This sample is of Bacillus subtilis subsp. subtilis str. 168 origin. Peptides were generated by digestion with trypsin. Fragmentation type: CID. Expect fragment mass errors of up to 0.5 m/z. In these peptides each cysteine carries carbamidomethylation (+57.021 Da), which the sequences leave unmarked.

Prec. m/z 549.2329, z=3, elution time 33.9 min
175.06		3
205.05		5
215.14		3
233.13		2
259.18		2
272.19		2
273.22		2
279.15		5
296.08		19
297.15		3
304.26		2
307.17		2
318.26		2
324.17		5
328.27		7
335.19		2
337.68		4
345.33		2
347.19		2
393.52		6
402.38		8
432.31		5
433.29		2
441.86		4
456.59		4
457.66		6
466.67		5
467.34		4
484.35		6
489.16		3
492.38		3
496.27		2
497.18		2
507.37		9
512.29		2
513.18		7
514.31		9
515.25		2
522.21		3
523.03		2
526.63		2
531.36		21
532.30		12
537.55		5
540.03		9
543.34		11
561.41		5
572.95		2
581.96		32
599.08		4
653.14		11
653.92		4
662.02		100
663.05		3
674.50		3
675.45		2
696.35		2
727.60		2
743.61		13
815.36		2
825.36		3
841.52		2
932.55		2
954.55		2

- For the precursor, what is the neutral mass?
  1644.677 Da, from (m/z − 1.00728) × 3.

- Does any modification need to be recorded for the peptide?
  No.

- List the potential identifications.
  CYCTEEELEKER (0.99)

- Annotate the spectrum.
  {"y10²⁺": 662.02, "y9²⁺": 581.96, "y8²⁺": 531.36, "a2": 296.08, "y11²⁺": 743.61, "y10-H2O²⁺": 653.14, "y6²⁺": 402.38, "b3": 484.35, "y4": 561.41, "b2": 324.17, "y3": 432.31, "y5": 674.50, "b6-H2O": 825.36, "y1": 175.06, "b5-H2O": 696.35, "y5 13C": 675.45, "y3 13C": 433.29, "y7": 932.55}

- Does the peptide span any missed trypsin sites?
  1, C-terminal to K10.

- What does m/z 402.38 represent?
  It is y6²⁺ at m/z 402.38: the last 6 residues (ELEKER), charge 2+.